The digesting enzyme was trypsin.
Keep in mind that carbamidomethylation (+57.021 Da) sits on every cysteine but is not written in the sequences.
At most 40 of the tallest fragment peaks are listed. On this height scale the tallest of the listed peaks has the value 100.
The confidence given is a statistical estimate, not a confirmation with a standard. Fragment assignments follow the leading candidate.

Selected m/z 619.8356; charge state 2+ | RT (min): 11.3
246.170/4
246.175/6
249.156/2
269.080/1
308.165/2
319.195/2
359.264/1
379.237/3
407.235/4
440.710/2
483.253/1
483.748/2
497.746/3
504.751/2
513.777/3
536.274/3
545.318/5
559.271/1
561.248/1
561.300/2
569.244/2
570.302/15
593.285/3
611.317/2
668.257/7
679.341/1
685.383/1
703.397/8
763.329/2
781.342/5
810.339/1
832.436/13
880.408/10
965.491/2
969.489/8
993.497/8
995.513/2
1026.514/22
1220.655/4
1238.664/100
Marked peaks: y2 246.175, y3 359.264, b4 407.235, b9 2+ 440.710, y10-H2O 2+ 504.751, b5 536.274, y5 545.318, y11-H2O 2+ 561.300, y11 2+ 570.302, prec-NH3 2+ 611.317, y7-H2O 685.383, y7 703.397, y8 832.436, b9 880.408, a10 965.491, y9 969.489, b10 993.497, y10 1026.514, prec 1238.664
Potential peptides:
- VLGHEGTGEIVK [0.99]
Modifications: none | Monoisotopic mass: 1237.6667 Da | Precursor mass error: -8.1 ppm | Share of listed intensity explained: 80% | Bonds covered: 8 of 11 | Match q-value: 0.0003 | Neutral mass: 1237.657 Da | Termini: one end was not made by the enzyme | Stretches of unproven order: G6-T7, G8-E9, V11-K12